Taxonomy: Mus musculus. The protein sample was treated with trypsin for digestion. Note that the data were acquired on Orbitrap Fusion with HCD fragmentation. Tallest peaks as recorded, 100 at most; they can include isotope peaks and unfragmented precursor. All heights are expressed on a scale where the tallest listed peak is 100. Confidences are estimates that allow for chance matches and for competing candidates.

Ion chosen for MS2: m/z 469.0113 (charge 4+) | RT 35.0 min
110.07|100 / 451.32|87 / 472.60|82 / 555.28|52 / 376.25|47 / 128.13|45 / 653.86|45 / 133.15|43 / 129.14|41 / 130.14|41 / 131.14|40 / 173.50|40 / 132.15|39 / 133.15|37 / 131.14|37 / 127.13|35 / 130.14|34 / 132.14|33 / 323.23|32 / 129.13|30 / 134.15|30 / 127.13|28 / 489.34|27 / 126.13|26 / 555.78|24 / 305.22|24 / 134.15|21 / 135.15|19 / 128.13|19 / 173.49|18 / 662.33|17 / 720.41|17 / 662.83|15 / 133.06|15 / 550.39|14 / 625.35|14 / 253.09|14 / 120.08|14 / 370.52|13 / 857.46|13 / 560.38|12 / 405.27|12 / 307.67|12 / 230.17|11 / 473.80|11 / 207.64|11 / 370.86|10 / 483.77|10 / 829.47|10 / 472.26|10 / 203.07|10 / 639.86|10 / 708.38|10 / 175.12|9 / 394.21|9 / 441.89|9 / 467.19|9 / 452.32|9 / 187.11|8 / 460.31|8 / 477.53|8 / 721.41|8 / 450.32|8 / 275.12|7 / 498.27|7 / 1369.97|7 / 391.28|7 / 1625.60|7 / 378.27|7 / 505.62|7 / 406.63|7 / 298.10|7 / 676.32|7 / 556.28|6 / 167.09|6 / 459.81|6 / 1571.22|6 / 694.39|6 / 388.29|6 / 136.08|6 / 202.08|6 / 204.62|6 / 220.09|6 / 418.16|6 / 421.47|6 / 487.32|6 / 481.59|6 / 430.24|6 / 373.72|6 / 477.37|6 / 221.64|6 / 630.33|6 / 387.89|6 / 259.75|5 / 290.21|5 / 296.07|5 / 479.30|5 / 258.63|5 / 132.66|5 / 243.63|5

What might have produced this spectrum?
[TMTpro]-ALAC[Carbamidomethyl]HHDVDVK[TMTpro] [high]

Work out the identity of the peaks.
Imm-H	110.07
reporter	126.13
reporter	127.13
reporter	127.13
reporter	128.13
reporter	128.13
reporter	129.13
reporter	129.14
reporter	130.14
reporter	130.14
reporter	131.14
reporter	131.14
reporter	132.14
reporter	132.15
reporter	133.15
reporter	133.15
reporter	134.15
reporter	134.15
reporter	135.15
whole tag	305.22
b7+++	370.52
b7+++ isotope	370.86
b1	376.25
b9+++	441.89
y1	451.32
y1 isotope	452.32
int. HDVD	467.19
b2	489.34
y2	550.39
b7++	555.28
b7++ isotope	555.78
b7++ 2nd isotope	556.28
b3	560.38
b9++	662.33
b9++ isotope	662.83
b4	720.41
b4 isotope	721.41
a5	829.47
b5	857.46

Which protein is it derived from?
Armadillo repeat-containing protein 10 (Armc10, Q9D0L7), residues 286 to 296.

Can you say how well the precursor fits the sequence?
The computed m/z is 469.0116; the error is therefore -0.6 ppm.

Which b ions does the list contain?
b1, b2, b3, b4, b5, b7 and b9.

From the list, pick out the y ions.
y1 and y2.